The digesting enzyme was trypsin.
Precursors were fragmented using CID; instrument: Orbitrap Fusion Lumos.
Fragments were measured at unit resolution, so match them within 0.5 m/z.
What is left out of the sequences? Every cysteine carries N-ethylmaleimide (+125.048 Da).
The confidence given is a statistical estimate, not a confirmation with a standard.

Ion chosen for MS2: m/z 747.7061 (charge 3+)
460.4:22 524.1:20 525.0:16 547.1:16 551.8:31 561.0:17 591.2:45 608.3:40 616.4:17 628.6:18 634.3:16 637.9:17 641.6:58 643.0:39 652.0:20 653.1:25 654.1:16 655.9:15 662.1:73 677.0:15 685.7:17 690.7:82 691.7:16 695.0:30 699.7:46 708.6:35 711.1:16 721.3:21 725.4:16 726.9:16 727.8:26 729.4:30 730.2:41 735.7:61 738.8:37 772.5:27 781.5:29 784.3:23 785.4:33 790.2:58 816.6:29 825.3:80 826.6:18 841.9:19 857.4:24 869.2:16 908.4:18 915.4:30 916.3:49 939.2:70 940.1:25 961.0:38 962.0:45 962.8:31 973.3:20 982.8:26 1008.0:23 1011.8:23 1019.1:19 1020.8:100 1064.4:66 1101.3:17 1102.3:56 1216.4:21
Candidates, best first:
1. ISGIMHVENGTYNYAMSILK [90%]
Precursor mass error: -0.2 ppm | Intensity explained: 32% | Measured neutral mass: 2240.096 Da
Peaks accounted for: [(551.8, "y9^2"), (591.2, "y5"), (652.0, "b12^2"), (662.1, "y6"), (708.6, "b13^2"), (790.2, "b14^2"), (825.3, "y7"), (939.2, "y8"), (940.1, "y8 iso1"), (1020.8, "y18^2"), (1064.4, "y19^2"), (1102.3, "y9")]